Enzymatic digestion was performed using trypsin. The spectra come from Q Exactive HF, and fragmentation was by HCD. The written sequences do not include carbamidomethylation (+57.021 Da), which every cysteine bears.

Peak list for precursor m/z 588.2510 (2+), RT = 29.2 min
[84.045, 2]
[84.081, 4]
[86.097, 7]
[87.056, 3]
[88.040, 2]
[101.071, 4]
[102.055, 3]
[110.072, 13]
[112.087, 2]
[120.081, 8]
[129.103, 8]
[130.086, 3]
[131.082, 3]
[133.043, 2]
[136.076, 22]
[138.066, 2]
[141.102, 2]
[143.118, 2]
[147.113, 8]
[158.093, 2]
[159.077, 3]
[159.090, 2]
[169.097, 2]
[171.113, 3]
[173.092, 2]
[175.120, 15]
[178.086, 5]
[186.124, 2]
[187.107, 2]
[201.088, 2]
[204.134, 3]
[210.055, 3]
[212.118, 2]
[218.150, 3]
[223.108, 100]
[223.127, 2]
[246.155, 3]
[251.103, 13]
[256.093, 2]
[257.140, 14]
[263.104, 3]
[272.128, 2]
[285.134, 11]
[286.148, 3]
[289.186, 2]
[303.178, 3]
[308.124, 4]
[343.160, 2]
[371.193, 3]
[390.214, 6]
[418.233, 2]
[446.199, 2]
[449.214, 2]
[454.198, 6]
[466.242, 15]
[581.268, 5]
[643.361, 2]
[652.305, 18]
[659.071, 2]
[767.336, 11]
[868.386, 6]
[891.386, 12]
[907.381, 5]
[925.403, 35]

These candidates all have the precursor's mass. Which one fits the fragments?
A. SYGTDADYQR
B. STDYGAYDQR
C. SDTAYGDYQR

The answer is A. For the b and y ions, the match counts are 10 for A, 4 for B and 4 for C.

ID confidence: 99%
What each peak is:
* 175.120 = y1
* 303.178 = y2
* 466.242 = y3
* 581.268 = y4
* 652.305 = y5
* 767.336 = y6
* 868.386 = y7
* 925.403 = y8
* 251.103 = b2
* 308.124 = b3
* 158.093 = y1-NH3
* 286.148 = y2-NH3
* 449.214 = y3-NH3
* 454.198 = y8-H2O²⁺
* 223.108 = a2
* 131.082 = internal-GT-CO
* 159.077 = internal-GT
* 84.045 = imm Q-NH3
* 88.040 = imm D
* 101.071 = imm Q
* 112.087 = imm R-NH3
* 136.076 = imm Y